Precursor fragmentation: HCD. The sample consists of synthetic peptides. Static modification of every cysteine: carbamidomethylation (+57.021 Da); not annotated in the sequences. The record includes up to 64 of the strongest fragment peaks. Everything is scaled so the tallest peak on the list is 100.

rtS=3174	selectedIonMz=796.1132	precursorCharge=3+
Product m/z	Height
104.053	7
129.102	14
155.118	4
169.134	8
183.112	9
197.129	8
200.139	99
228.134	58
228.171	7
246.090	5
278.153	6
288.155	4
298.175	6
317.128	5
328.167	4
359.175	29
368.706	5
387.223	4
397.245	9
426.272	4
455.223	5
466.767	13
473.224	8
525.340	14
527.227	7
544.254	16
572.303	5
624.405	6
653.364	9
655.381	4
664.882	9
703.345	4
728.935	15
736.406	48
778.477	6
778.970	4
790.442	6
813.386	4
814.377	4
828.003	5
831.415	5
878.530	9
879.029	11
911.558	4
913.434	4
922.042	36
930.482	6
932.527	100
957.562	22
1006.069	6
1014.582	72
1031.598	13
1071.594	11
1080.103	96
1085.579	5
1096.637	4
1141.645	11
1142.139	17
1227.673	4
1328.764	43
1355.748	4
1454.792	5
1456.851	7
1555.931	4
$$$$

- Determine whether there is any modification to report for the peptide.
  The answer is no.

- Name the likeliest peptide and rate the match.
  {"NLMNASTVVKPSIVPVPFTIMK": 0.99}

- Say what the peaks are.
  278.153	y2
736.406	y6
368.706	y6^2
932.527	y8
466.767	y8^2
1031.598	y9
1328.764	y12
664.882	y12^2
1456.851	y13
728.935	y13^2
1555.931	y14
778.477	y14^2
828.003	y15^2
878.530	y16^2
922.042	y17^2
957.562	y18^2
1014.582	y19^2
1080.103	y20^2
228.134	b2
359.175	b3
473.224	b4
544.254	b5
930.482	b9
1355.748	b13
1454.792	b14
129.102	y1-H2O
1006.069	y19-NH3^2
1071.594	y20-NH3^2
527.227	b5-NH3
813.386	b8-H2O
814.377	b8-NH3
913.434	b9-NH3
200.139	a2
790.442	precursor-NH3^3
169.134	int. VP-CO
197.129	int. VP
228.171	int. VK
246.090	int. MN
288.155	int. STV
298.175	int. PSI
317.128	int. MNA
387.223	int. STVV
397.245	int. PSIV
426.272	int. KPSI
655.381	int. PVPFTI
104.053	immonium M
879.029	y16^2 13C

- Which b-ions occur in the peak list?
  b2, b3, b4, b5, b9, b13 and b14.

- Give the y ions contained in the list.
  y2, y6, y8, y9, y12, y13, y14, y15, y16, y17, y18, y19 and y20.